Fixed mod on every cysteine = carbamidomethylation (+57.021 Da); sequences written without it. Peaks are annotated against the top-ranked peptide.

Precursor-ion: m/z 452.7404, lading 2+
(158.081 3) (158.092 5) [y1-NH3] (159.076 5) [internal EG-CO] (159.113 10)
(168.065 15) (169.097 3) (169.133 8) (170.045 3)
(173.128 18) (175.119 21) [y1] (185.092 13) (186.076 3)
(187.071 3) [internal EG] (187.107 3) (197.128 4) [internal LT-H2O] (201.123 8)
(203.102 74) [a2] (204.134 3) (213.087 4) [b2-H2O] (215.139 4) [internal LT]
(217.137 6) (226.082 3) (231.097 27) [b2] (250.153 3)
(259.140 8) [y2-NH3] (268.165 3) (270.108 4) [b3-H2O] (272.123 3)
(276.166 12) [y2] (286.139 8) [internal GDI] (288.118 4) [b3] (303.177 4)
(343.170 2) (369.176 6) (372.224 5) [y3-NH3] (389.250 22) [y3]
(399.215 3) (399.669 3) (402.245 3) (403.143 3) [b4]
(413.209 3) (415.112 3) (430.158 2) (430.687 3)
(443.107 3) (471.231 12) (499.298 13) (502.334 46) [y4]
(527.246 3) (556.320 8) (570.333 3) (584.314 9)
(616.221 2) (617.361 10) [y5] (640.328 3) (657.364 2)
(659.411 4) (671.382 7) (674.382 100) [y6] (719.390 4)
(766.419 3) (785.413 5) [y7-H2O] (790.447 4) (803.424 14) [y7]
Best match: TEGDILTR (very strong)
Theoretical neutral mass: 903.4662 Da
Error: +0.1 ppm
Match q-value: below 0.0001
Organism: Ruegeria pomeroyi
Stretches of unproven order: none

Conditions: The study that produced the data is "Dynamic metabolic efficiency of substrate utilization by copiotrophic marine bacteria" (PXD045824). The study covers Alteromonas macleodii and Ruegeria pomeroyi DSS-3. The sample: strain: DSS-3; material: cells; medium: acetate. The enzyme used for digestion was trypsin. MS instrument: Orbitrap Fusion.